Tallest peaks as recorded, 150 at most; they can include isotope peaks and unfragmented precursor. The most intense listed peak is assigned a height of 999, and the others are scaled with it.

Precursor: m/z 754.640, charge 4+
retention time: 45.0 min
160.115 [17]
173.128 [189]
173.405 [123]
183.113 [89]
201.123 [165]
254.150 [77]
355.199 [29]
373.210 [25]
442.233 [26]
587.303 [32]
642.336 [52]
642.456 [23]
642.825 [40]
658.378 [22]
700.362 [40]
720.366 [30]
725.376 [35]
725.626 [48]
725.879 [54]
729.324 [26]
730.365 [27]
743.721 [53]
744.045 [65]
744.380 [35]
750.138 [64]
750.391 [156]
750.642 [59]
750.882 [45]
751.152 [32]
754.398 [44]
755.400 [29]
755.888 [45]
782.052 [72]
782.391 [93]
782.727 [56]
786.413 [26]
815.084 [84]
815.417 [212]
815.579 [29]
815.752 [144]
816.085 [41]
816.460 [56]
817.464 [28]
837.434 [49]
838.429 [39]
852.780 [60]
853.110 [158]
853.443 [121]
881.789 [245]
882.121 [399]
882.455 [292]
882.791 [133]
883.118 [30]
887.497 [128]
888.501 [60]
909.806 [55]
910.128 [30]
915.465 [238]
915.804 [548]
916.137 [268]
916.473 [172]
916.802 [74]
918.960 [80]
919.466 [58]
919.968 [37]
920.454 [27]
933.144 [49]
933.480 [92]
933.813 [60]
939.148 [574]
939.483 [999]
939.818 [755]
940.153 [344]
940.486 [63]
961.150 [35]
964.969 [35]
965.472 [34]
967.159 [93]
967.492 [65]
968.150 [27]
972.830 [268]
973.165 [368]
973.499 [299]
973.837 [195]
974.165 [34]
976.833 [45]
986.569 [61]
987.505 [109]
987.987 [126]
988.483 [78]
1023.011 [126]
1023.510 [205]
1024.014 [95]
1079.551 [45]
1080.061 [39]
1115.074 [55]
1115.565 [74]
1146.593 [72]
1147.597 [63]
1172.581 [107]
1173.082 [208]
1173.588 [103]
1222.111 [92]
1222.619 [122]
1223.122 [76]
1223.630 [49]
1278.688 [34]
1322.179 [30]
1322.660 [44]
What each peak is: y(5) 658.378; y(7) +SA 816.460; y(8) +A 887.497; y(9) +V 986.569; y(10) +C(+57.02) 1146.593; y(11)²⁺ +H 642.336; y(15)²⁺ 837.434; y(16)²⁺ +Y 918.960; y(17)²⁺ +H 987.505; y(18)²⁺ +A 1023.011; y(19)²⁺ +I 1079.551; y(20)²⁺ +A 1115.074; y(20)³⁺ 743.721; y(21)²⁺ +D 1172.581; y(21)³⁺ 782.052; y(22)²⁺ +V 1222.111; y(22)³⁺ 815.084; y(23)³⁺ +L 852.780; y(24)²⁺ +S 1322.179; y(24)³⁺ 881.789; y(25)³⁺ +T 915.465; y(26)³⁺ +A 939.148; y(27)³⁺ +T 972.830; b(2) +VT 201.123; b(4) +AT 373.210; b(26)³⁺ 910.128; b(2)-H2O 183.113; b(3)-H2O 254.150; b(4)-H2O 355.199; b(5)-H2O 442.233; a(2) 173.128; p-H2O⁴⁺ 750.138; p-NH3⁴⁺ 750.391; p-NH3⁴⁺ iso1 750.642; y(21)³⁺ iso1 782.391; y(21)³⁺ iso2 782.727; y(22)³⁺ iso1 815.417; y(22)³⁺ iso2 815.752; y(22)³⁺ iso3 816.085; y(7) iso1 817.464; y(23)³⁺ iso1 853.110; y(23)³⁺ iso2 853.443; y(24)³⁺ iso1 882.121; y(24)³⁺ iso2 882.455; y(24)³⁺ iso3 882.791; y(8) iso1 888.501; y(25)³⁺ iso1 915.804; y(25)³⁺ iso2 916.137; y(25)³⁺ iso3 916.473; y(16)²⁺ iso1 919.466; y(16)²⁺ iso2 919.968; y(26)³⁺ iso1 939.483; y(26)³⁺ iso2 939.818; y(26)³⁺ iso3 940.153; y(27)³⁺ iso1 973.165; y(27)³⁺ iso2 973.499; y(27)³⁺ iso3 973.837; y(18)²⁺ iso1 1023.510; y(18)²⁺ iso2 1024.014; y(19)²⁺ iso1 1080.061; y(10) iso1 1147.597; y(21)²⁺ iso1 1173.082; y(21)²⁺ iso2 1173.588; y(22)²⁺ iso1 1222.619; y(22)²⁺ iso2 1223.122; y(22)²⁺ iso3 1223.630
Hits:
  VTATSLVDAIAHYYGGLHC(+57.02)VASAQELLR (confidence 99%)
PTMs: carbamidomethylation on C19 | Formula: C133H211N37O41S | Calculated mass: 3014.5284 Da | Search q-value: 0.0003 | Source protein: ADP-dependent (S)-NAD(P)H-hydrate dehydratase (nnr, A0A0D8FWW0) | Location: 439-466 | Residues the ladder does not order: Y14-L17, S22-A23, Q24-L26, L27-R28

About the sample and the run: This one is from Ferrimicrobium acidiphilum DSM 19497. Cells lysed in 1% SDS with sonication, reduced with TCEP, alkylated with iodoacetamide, chloroform-methanol precipitated, trypsin digested, SepPak cleaned, basic reverse phase fractionated into 12 fractions; nano C18 LC on Orbitrap Fusion, DDA HCD. Sample details: strain: DSM 19497; material: cells. Protein cleavage by trypsin. Instrument: Orbitrap Fusion, HCD.